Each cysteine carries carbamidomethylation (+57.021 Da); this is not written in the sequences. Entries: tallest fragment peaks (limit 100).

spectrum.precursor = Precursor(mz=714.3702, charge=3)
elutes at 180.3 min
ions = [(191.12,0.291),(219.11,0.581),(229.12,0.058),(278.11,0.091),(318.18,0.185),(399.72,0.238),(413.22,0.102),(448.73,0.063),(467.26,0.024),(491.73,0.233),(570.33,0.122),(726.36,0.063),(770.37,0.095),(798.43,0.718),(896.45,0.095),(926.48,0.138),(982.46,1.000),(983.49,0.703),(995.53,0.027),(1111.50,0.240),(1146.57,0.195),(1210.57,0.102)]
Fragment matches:
ion	m/z
y5	570.33
y7 +PM	798.43
y7++	399.72
y9 +GA	926.48
y11 +YG	1146.57
b7	726.36
b9 +VA	896.45
b10 +V	995.53
internal-YGG	278.11
Peptide: QMPGVNVVAVYGGAPMGPQLR, probability 90%
Modifications: none
Theoretical neutral mass: 2140.0922 Da
Precursor mass error: -1.6 ppm
Cleavages seen: 6 of 20
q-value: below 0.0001
Protein's organism: Pseudomonas putida
Stretches of unproven order: Q1-V7, V8-A9, Y11-G12, G13-A14, P15-M16, G17-R21

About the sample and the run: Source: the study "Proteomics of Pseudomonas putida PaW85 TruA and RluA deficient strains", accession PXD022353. Sample source (organism): Pseudomonas putida KT2440. Recorded for this sample: strain: PaW85 (KT2440 isogenic); material: whole cells; genotype: wild type; medium: M9 glucose + casamino acids; time: mid-log phase. Peptides were produced with trypsin as the protease. Mass spectrometer used: LTQ Orbitrap XL.